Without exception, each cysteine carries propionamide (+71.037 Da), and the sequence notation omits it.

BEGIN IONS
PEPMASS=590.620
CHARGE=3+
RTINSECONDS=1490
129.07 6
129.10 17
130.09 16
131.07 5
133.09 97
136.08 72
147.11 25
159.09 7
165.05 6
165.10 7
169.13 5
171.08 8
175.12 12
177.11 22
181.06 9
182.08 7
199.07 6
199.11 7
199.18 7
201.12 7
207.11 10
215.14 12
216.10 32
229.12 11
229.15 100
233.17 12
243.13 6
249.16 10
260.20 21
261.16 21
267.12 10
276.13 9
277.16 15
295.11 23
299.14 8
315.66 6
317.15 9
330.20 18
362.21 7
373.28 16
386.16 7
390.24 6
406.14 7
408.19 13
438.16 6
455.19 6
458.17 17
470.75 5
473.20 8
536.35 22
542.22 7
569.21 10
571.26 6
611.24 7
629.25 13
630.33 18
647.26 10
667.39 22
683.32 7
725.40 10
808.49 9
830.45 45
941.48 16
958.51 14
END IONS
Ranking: {"SQTSSSSFQYMYLLK": "99%"}
Formula: C79H120N18O26S
Calculated mass: 1768.8342 Da
Share of listed intensity explained: 40%
Neutral mass: 1768.838 Da
Termini: one end was not made by the enzyme
Order not shown by the fragments: S1-Q2, S4-F8
Interpreted peaks: 129.10 is y1-H2O | 130.09 is y1-NH3 | 136.08 is imm. Y | 147.11 is y1 | 199.07 is b2-NH3 | 216.10 is b2 | 260.20 is y2 | 299.14 is b3-H2O | 317.15 is b3 | 373.28 is y3 | 390.24 is int YLL | 408.19 is int MYL | 458.17 is int YMY | 473.20 is b5-H2O | 536.35 is y4 | 647.26 is b7-H2O | 667.39 is y5 | 830.45 is y6 | 941.48 is y7-NH3 | 958.51 is y7

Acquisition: The sample material stems from Homo sapiens. Recorded for this sample: material: cerebral thrombus; clinical group: acute ischemic stroke with large vessel occlusion; treatment: mechanical thrombectomy; extract: gel portion 130-40 kDa, in-gel tryptic digest. Proteolytic enzyme: trypsin. These are HCD spectra acquired on Q Exactive.